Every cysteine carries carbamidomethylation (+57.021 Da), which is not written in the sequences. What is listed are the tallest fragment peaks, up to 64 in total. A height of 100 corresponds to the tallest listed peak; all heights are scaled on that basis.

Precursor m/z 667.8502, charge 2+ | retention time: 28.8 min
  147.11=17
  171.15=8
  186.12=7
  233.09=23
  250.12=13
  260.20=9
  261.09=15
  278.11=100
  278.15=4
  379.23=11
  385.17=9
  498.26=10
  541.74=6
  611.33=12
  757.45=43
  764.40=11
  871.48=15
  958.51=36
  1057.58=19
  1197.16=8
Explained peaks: 147.11 (y1 +K), 260.20 (y2 +I), 757.45 (y7), 379.23 (y7(2+)), 871.48 (y8 +N), 958.51 (y9 +S), 1057.58 (y10 +V), 278.11 (b2 +YN), 261.09 (b2-NH3), 250.12 (a2), 385.17 (PTGE internal), 498.26 (PTGEL internal), 611.33 (PTGELI internal)
Sequence: YNVSNPTGELIK
Chance of being right: 99%
Next best: none found
Monoisotopic mass: 1333.6878 Da | Explained intensity: 82% | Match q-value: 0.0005 | Measured neutral mass: 1333.686 Da | Residues whose order the peaks leave open: Y1-N2, P6-L10

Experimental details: Recorded for this sample: organism: Plasmodium falciparum. The proteins underwent trypsin digestion. The peptide ions were fragmented by HCD.